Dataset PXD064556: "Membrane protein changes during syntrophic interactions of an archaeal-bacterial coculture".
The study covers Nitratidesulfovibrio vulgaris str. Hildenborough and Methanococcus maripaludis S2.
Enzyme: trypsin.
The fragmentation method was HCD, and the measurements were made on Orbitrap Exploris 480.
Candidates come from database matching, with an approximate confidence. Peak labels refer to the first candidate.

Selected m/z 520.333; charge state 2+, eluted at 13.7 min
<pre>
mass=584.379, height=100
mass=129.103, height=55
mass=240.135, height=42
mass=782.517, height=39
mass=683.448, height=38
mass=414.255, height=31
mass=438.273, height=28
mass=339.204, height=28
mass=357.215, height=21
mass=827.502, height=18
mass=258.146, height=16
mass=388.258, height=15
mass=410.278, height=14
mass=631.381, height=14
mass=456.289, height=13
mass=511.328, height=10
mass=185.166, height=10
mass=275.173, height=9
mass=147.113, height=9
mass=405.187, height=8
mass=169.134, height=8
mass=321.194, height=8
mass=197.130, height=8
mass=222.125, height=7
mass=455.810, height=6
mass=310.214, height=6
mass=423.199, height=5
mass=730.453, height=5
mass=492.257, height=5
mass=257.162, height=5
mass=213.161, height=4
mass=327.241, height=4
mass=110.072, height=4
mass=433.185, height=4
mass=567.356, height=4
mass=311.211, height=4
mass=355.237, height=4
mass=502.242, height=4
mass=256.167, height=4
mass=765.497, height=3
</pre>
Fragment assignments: 129.10 -> y_1-H2O, 147.11 -> y_1, 169.13 -> internal VP-CO, 185.17 -> internal VL-CO, 197.13 -> internal VP, 213.16 -> internal VL, 240.14 -> b_2-H2O, 257.16 -> y_2-H2O, 258.15 -> b_2, 275.17 -> y_2, 310.21 -> internal PVL, 327.24 -> internal KVV, 339.20 -> b_3-H2O, 357.22 -> b_3, 388.26 -> y_3, 438.27 -> b_4-H2O, 455.81 -> y_8++, 511.33 -> parent-H2O++, 567.36 -> y_5-NH3, 584.38 -> y_5, 683.45 -> y_6, 765.50 -> b_7, 782.52 -> y_7
Possible sequences:
  EKVVPVLQK 99%
Share of listed intensity explained: 75%; Bond coverage: 7 of 8; Protein's organism: Nitratidesulfovibrio vulgaris; Measured neutral mass: 1038.651 Da; Residues the ladder does not order: P5-V6